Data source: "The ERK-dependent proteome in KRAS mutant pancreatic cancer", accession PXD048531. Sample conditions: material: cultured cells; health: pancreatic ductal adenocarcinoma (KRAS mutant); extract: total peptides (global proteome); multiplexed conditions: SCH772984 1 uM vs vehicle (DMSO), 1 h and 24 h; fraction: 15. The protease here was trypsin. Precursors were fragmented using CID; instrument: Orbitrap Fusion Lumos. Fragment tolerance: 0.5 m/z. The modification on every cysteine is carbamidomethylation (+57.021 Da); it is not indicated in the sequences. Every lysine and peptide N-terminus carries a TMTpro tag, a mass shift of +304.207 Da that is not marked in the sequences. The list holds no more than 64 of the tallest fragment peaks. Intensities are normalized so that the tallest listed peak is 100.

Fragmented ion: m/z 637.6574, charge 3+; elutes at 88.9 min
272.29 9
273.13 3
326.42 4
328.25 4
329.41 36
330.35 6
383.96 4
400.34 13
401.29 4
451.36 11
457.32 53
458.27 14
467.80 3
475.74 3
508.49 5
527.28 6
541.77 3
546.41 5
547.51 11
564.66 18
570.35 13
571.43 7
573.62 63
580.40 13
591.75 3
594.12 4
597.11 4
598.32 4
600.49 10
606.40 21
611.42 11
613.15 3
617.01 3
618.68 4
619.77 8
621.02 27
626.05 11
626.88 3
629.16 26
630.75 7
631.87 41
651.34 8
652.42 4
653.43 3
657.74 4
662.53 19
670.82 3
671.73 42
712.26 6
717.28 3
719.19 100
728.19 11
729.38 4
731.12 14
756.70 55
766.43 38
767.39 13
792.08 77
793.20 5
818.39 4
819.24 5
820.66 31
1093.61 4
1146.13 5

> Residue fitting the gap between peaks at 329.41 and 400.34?
The interval measures 70.93 and matches alanine (A), residue mass 71.04.

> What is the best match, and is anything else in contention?
AGFADPDDFTLGAGPR
Match confidence: very strong, 99%

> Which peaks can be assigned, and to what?
- y2, 272.29
- y3, 329.41
- y4, 400.34
- y4 isotope, 401.29
- y5, 457.32
- y5 isotope, 458.27
- b8^2+, 547.51
- y6, 570.35
- y6 isotope, 571.43
- y11^2+, 573.62
- b3, 580.40
- b9^2+, 621.02
- p-18^3+, 631.87
- b4, 651.34
- b4 isotope, 652.42
- b10-18^2+, 662.53
- b10^2+, 671.73
- b11-18^2+, 719.19
- b11^2+, 728.19
- y14-18^2+, 731.12
- b12^2+, 756.70
- b5, 766.43
- b5 isotope, 767.39
- b13^2+, 792.08
- y8, 818.39
- b14^2+, 820.66
- b8, 1093.61

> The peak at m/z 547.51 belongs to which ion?
m/z 547.51: b8^2+, the first 8 residues (AGFADPDD), charge 2+.

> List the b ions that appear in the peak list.
b3, b4, b5, b8, b9, b10, b11, b12, b13 and b14.

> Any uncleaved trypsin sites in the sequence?
Missed sites: 0.

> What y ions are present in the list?
y2, y3, y4, y5, y6, y8 and y11.